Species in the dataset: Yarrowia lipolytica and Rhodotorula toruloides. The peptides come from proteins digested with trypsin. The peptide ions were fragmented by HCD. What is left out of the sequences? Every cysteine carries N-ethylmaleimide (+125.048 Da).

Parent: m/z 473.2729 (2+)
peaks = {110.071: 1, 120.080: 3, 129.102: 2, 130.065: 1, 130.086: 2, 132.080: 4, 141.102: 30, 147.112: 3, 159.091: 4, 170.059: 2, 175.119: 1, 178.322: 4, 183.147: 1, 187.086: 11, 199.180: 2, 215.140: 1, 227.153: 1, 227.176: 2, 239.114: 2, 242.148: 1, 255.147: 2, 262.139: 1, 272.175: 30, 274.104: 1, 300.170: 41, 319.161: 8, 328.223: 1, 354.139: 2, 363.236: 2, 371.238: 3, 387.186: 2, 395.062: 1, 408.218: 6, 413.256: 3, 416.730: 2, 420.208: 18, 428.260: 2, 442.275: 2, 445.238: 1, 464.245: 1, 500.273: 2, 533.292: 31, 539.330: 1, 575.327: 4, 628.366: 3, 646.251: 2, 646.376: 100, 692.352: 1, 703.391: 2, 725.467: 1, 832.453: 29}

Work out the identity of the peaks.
[(147.112, "y1 +K"), (262.139, "y2 +D"), (319.161, "y3 +G"), (420.208, "y4 +T"), (533.292, "y5 +L"), (646.376, "y6 +I"), (832.453, "y7 +W"), (416.730, "y7^2"), (300.170, "b2 +LW"), (413.256, "b3 +I"), (129.102, "y1-18"), (130.086, "y1-17"), (628.366, "y6-18"), (408.218, "y7-17^2"), (272.175, "a2"), (199.180, "int(IL-28)"), (215.140, "int(LT)"), (227.176, "int(IL)"), (274.104, "int(TGD)"), (328.223, "int(ILT)"), (387.186, "int(LTGD)"), (159.091, "imm. W")]

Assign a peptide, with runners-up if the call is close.
LWILTGDK
Probability: 99%

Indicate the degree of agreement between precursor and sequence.
Theoretical m/z = 473.2738, thus error = -2.0 ppm.